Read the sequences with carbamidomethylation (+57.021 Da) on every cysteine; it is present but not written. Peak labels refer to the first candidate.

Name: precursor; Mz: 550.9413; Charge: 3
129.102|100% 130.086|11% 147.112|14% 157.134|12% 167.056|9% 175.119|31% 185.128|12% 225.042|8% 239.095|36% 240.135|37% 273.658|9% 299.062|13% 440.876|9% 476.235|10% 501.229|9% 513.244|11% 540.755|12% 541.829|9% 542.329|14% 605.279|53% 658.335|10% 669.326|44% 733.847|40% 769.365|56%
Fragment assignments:
- 175.119: y1+ +R
- 273.658: y4++ +NTR
- 476.235: y7++ +EFE
- 540.755: y8++ +E
- 605.279: y9++ +E
- 669.326: y10++ +K
- 733.847: y11++ +E
- 769.365: y12++ +A
- 513.244: y12+++
- 185.128: b2+ +IA
- 157.134: a2+
Assignment: IAEKEEEFENTRR
Reliability: firm
PTMs: none | Precursor error: +0.7 ppm | Bonds covered: 8 of 12 | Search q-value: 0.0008 | Precursor neutral mass: 1649.802 Da

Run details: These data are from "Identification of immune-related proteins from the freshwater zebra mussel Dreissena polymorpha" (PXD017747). Organism(s): Dreissena polymorpha. The peptides result from digestion with trypsin. Instrument | Q Exactive HF.